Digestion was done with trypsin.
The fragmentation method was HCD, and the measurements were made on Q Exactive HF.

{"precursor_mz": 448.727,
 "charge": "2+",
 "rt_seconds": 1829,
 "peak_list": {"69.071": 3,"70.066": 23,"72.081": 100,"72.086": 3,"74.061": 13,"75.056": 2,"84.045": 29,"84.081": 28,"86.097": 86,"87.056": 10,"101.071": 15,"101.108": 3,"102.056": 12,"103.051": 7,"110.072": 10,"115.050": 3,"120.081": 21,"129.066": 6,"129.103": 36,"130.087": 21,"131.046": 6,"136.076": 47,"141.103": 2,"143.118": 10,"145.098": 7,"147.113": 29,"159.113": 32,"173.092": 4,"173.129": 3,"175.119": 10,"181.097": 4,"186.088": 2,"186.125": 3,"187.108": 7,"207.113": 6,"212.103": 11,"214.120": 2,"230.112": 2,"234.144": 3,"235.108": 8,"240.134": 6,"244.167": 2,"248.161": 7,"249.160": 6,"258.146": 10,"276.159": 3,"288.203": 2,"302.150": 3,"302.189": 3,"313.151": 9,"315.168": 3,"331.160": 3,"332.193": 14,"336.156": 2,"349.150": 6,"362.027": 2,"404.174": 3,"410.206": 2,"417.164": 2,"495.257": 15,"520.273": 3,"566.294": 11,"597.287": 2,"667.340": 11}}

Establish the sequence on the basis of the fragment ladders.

The precursor is at m/z 448.727, its charge is 2+, and its neutral mass is 895.439 Da.

The y series goes from the C-terminus, and its starting value is water plus a proton (19.018):
y1 147.113: +128.095 = K
y3 332.193: +185.080 = a gap that could be A + N, or G + Q
y4 495.257: +163.064 = Y
y5 566.294: +71.037 = A
y6 667.340: +101.046 = T
End of the y ladder to MH+: 229.11 = a gap that could be Q + T

b series, read from the N-terminus, beginning at a proton (1.007):
b1 131.046: +130.039 = S with the terminal +43.01
b2 230.112: +99.066 = V
b3 331.160: +101.048 = T

Partial sequence: [Carbamyl]-SVTAY<185.080>K.

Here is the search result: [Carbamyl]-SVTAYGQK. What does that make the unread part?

185.080 Da is GQ, whose residues add up to 185.080.
The peptide's calculated mass is 895.440 Da.

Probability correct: 0.90
Interpreted peaks: immonium V 72.081; immonium T 74.061; immonium Q-NH3 84.045; immonium K-NH3 84.081; immonium Q 101.071; immonium K 101.108; a1 103.051; y1-H2O 129.103; y1-NH3 130.087; b1 131.046; immonium Y 136.076; y1 147.113; b2-H2O 212.103; b2 230.112; y2-NH3 258.146; b3-H2O 313.151; y3-NH3 315.168; b3 331.160; y3 332.193; internal TAY 336.156; internal YGQ 349.150; y4 495.257; y5 566.294; y6 667.340